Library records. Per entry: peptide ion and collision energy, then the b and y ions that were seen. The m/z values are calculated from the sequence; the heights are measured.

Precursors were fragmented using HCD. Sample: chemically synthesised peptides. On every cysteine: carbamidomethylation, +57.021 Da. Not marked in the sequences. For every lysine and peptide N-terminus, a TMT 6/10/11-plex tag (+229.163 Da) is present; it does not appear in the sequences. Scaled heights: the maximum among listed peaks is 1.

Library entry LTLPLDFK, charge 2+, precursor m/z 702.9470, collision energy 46
[
1062.640 <0.02> = y7
961.592 <0.03> = y6
882.550 <0.10> = b6
848.508 <0.30> = y5
751.455 <0.07> = y4
654.439 <0.03> = b4
638.371 <0.21> = y3
557.386 <0.28> = b3
523.344 <0.68> = y2
444.302 <1.00> = b2
376.276 <0.31> = y1
376.231 <0.03> = y4^2
343.254 <0.92> = b1
]

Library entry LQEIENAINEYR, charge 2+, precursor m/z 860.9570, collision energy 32
[
1546.795 <0.14> = b11
1383.732 <0.37> = b10
1378.660 <0.52> = y11
1254.689 <0.14> = b9
1250.601 <0.29> = y10
1140.646 <0.32> = b8
1121.559 <0.39> = y9
1027.562 <0.51> = b7
1008.474 <0.31> = y8
956.525 <0.26> = b6
879.432 <0.36> = y7
842.482 <0.43> = b5
765.389 <0.13> = y6
713.440 <0.34> = b4
694.352 <0.08> = y5
600.355 <0.61> = b3
581.268 <0.14> = y4
471.313 <0.37> = b2
467.225 <0.08> = y3
343.254 <0.73> = b1
338.182 <1.00> = y2
175.119 <0.42> = y1
]

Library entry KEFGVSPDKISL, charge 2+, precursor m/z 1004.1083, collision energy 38
[
1420.788 <0.10> = y11
1318.741 <0.64> = b8
1291.746 <0.12> = y10
1144.677 <0.14> = y9
1106.661 <0.31> = b6
1087.656 <0.05> = y8
1019.629 <0.40> = b5
988.588 <0.33> = y7
938.561 <0.17> = b11^2
920.561 <0.33> = b4
901.556 <0.43> = y6
895.045 <0.36> = b10^2
863.539 <0.26> = b3
838.503 <0.93> = b9^2
804.503 <0.02> = y5
716.471 <0.48> = b2
689.476 <1.00> = y4
659.874 <0.17> = b8^2
587.428 <0.55> = b1
553.834 <0.05> = b6^2
]

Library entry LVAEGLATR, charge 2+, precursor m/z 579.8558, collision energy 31
[
984.593 <0.23> = b8
883.545 <0.50> = b7
816.457 <0.85> = y8
812.508 <0.60> = b6
717.389 <0.53> = y7
699.424 <0.79> = b5
646.352 <0.16> = y6
642.402 <0.54> = b4
517.309 <0.93> = y5
513.360 <0.32> = b3
460.288 <0.04> = y4
442.323 <0.51> = b2
347.204 <0.08> = y3
343.254 <1.00> = b1
276.167 <0.08> = y2
175.119 <0.85> = y1
]

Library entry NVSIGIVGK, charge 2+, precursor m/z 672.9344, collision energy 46
[
912.572 <0.01> = b7
902.587 <0.02> = y7
815.555 <0.02> = y6
813.503 <0.05> = b6
702.471 <0.10> = y5
700.419 <0.31> = b5
645.450 <0.03> = y4
643.398 <0.10> = b4
532.366 <0.19> = y3
530.314 <0.49> = b3
443.282 <0.39> = b2
433.297 <0.32> = y2
376.276 <0.14> = y1
344.213 <1.00> = b1
]